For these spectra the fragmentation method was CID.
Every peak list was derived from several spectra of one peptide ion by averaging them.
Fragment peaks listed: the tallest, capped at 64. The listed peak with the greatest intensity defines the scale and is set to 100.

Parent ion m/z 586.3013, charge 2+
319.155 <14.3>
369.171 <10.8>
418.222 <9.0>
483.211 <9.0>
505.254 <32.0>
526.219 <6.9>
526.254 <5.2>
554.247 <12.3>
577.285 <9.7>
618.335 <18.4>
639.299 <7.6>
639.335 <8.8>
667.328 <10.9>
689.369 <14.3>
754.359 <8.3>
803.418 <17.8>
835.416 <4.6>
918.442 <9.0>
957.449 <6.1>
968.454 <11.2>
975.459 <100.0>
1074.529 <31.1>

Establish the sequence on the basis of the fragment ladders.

Precursor m/z 586.3013, charge 2+, neutral mass 1170.588 Da.

y ions read from the C-terminal end; the starting point is water plus a proton (19.018):
y 319.155: +300.137 = maybe H + Y, or N + W; order not shown
y 418.222: +99.067 = V
y 505.254: +87.032 = S
y 618.335: +113.081 = L/I
y 689.369: +71.034 = A
y 803.418: +114.049 = N
y 918.442: +115.024 = D
y 975.459: +57.017 = G
y 1074.529: +99.070 = V
Spacing between the final y ion and MH+: 97.07 = P

Series: b; read from: N-terminus; start: a proton (1.007):
b 369.171: +368.164 = an open gap
b 483.211: +114.040 = N
b 554.247: +71.036 = A
b 667.328: +113.081 = L/I
b 754.359: +87.031 = S
b 968.454: +214.095 = maybe D + V; order not shown
Interval from the last b ion to the full peptide (MH+ less H2O): 185.13 = maybe G + K; order not shown

Between the cleavages of b 968.454 and y 319.155, by the precursor mass: 115.01 = D

What the steps support is PVGDNALSVD[gap 185.13]; they leave the rest open. L is written for L/I.

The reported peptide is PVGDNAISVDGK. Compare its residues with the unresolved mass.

185.13 = GK (calculated 185.116)
Its calculated mass is 1170.588 Da, and the precursor gives 1170.588.

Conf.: 99%
Annotated peaks:
y_10	975.459
y_5	505.254
y_11	1074.529
y_6	618.335
y_8	803.418
y_3	319.155
y_7	689.369
b_6	554.247
b_10	968.454
b_7	667.328
b_4	369.171
p-18^2+	577.285
y_4	418.222
y_9	918.442
b_5	483.211
a_7	639.335
b_8	754.359
y_10-18	957.449
a_6	526.254
b_9-18	835.416